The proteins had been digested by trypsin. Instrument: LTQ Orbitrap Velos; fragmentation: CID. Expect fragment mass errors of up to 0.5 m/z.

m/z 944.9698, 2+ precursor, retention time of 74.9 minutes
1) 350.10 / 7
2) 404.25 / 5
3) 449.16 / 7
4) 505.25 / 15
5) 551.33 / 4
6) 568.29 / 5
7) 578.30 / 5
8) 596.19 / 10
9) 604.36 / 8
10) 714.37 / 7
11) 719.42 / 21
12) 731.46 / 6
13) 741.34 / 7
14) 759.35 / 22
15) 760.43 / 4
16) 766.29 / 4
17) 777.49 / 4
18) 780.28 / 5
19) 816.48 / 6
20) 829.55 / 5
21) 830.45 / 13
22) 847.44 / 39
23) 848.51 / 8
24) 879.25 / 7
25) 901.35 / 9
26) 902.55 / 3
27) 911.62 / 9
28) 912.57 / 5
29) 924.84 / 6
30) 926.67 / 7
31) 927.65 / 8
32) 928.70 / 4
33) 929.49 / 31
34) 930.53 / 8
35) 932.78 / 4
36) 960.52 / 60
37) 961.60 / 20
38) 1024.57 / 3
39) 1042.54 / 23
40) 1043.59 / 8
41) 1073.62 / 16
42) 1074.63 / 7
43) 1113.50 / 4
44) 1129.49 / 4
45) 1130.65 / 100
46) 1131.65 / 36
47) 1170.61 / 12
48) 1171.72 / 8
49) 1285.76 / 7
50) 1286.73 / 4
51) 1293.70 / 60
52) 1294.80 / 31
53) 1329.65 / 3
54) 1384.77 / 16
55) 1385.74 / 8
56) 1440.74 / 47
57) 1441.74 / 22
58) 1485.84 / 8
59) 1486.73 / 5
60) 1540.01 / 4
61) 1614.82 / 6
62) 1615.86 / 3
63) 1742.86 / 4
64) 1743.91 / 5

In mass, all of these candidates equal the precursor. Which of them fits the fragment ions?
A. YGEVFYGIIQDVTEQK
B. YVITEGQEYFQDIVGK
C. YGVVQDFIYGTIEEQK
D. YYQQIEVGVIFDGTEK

It is A, YGEVFYGIIQDVTEQK. Per candidate, the matched b and y ions number 24 for A, 1 for B, 4 for C and 2 for D.

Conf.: 0.99
Fragment ions:
| m/z | ion |
|---|---|
| 350.10 | b3+ |
| 404.25 | y3+ |
| 449.16 | b4+ |
| 505.25 | y4+ |
| 568.29 | a5+ |
| 578.30 | b5-H2O+ |
| 596.19 | b5+ |
| 604.36 | y5+ |
| 719.42 | y6+ |
| 731.46 | a6+ |
| 741.34 | b6-H2O+ |
| 759.35 | b6+ |
| 760.43 | b6+ 13C |
| 816.48 | b7+ |
| 829.55 | y7-H2O+ |
| 830.45 | y7-NH3+ |
| 847.44 | y7+ |
| 848.51 | y7+ 13C |
| 929.49 | b8+ |
| 930.53 | b8+ 13C |
| 960.52 | y8+ |
| 961.60 | y8+ 13C |
| 1024.57 | b9-H2O+ |
| 1042.54 | b9+ |
| 1043.59 | b9+ 13C |
| 1073.62 | y9+ |
| 1074.63 | y9+ 13C |
| 1130.65 | y10+ |
| 1131.65 | y10+ 13C |
| 1170.61 | b10+ |
| 1171.72 | b10+ 13C |
| 1285.76 | b11+ |
| 1286.73 | b11+ 13C |
| 1293.70 | y11+ |
| 1294.80 | y11+ 13C |
| 1384.77 | b12+ |
| 1385.74 | b12+ 13C |
| 1440.74 | y12+ |
| 1441.74 | y12+ 13C |
| 1485.84 | b13+ |
| 1486.73 | b13+ 13C |
| 1614.82 | b14+ |
| 1615.86 | b14+ 13C |
| 1742.86 | b15+ |
| 1743.91 | b15+ 13C |